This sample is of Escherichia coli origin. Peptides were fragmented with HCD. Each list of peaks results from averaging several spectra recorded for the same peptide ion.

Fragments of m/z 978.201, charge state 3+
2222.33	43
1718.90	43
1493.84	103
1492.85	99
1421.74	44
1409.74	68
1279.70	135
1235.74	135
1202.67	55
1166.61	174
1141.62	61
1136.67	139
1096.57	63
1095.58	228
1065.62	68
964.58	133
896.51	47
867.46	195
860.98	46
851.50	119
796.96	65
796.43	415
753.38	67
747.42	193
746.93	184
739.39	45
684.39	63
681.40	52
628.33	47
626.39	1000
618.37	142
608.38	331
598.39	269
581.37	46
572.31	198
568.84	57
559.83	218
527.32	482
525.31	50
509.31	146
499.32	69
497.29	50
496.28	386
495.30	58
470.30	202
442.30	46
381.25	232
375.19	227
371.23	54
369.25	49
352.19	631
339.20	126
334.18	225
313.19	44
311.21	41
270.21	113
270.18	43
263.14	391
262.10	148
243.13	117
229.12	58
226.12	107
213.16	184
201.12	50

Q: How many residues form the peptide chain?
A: 31 residues.

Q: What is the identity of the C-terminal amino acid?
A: G, that is, glycine.

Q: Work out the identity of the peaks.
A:
262.10	y3
375.19	y4
684.39	y7
1141.62	y12
213.16	b2
371.23	b4
470.30	b5
527.32	b6
626.39	b7
851.50	b9
964.58	b10
1065.62	b11
1136.67	b12
1235.74	b13
1492.85	b16
509.31	b6-H2O
608.38	b7-H2O
442.30	a5
499.32	a6
598.39	a7
313.19	internal GVGV
339.20	internal PQI
381.25	internal PVIA
496.28	internal PVIAD
497.29	internal PVIAD isotope
1493.84	b16 isotope

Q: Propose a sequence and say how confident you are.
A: IVTGVGVPQITAVADAVEALEGTGIPVIADG (0.99)

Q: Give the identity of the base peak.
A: m/z 626.39 is b7: the first 7 residues (IVTGVGV), charge 1+.

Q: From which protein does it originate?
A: Inosine-5'-monophosphate dehydrogenase (guaB, P0ADG7), residues 309 to 339.

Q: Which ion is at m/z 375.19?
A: It is y4 at m/z 375.19: the last 4 residues (IADG), charge 1+.